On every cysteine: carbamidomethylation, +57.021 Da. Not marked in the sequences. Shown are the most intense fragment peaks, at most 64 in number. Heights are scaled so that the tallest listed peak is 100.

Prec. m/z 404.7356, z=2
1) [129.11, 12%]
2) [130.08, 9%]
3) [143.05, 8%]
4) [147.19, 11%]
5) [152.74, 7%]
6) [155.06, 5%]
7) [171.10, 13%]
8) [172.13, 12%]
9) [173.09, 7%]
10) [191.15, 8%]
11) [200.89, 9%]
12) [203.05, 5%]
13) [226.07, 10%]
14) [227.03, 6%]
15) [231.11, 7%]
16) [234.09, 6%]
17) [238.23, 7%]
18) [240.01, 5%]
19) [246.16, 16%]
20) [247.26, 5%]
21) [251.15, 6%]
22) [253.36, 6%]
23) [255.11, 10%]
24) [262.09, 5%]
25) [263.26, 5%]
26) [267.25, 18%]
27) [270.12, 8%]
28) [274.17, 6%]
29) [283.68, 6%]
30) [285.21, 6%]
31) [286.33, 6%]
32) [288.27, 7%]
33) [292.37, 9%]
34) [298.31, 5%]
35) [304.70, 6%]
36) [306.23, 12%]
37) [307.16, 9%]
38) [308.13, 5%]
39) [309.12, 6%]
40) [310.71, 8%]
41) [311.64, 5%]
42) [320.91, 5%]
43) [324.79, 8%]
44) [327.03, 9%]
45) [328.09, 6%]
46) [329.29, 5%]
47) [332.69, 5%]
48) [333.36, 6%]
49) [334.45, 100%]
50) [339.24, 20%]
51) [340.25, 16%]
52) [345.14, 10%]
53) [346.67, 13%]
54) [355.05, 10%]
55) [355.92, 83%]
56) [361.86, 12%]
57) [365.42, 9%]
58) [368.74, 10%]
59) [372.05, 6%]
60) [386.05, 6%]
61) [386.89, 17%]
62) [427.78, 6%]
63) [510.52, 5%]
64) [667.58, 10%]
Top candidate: LGYEKAK - 0.30 or GIFEKSK - 0.05
More than one sequence is compatible with the scan.
Neutral mass: 807.457 Da
Labelled peaks, taking the likeliest candidate: {"y1": 147.19, "b2": 171.10, "a3": 306.23, "b3": 334.45}

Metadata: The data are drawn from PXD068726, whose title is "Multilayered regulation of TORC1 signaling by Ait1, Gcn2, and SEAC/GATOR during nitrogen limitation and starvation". The sample derives from Saccharomyces cerevisiae. Cleavage enzyme: trypsin. The mass spectrometer was Orbitrap Fusion Lumos. Expect fragment mass errors of up to 0.5 m/z.